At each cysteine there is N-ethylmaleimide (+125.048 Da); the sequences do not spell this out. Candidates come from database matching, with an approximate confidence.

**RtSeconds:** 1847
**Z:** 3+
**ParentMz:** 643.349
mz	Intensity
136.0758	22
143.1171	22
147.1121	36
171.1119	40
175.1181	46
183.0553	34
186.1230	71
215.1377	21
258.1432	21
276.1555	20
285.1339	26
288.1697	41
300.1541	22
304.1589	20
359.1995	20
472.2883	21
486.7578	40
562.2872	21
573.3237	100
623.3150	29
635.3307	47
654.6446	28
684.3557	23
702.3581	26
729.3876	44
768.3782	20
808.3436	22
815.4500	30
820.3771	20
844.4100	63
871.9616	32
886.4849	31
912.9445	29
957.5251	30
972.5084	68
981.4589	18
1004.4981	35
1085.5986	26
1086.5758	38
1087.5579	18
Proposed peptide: GKTGQELKEAALEPSLEK
Chance of being right: 0.99
Next best: n/a
Molecular formula: C83H142N22O30 | Backbone bonds with an ion: 9 of 17 | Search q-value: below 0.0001 | Source protein: Growth hormone-inducible transmembrane protein (Ghitm, Q5XIA8) | Residues: 57-74 | Order not fixed by the main ion series: G1-K2, T3-K8, P14-L16
Explained peaks:
- 147.1121: y1
- 186.1230: b2
- 258.1432: y2-H2O
- 276.1555: y2
- 573.3237: y5
- 684.3557: y6-H2O
- 702.3581: y6
- 815.4500: y7
- 871.9616: y16++
- 886.4849: y8
- 957.5251: y9
- 1086.5758: y10

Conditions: Source species: Rattus norvegicus. Recorded for this sample: material: cardiac mitochondria; treatment: ex vivo ischemia-reperfusion; medium: hyperglycemic Krebs-Henseleit buffer. Proteins were cut into peptides with trypsin. Note that the instrument was Q Exactive HF.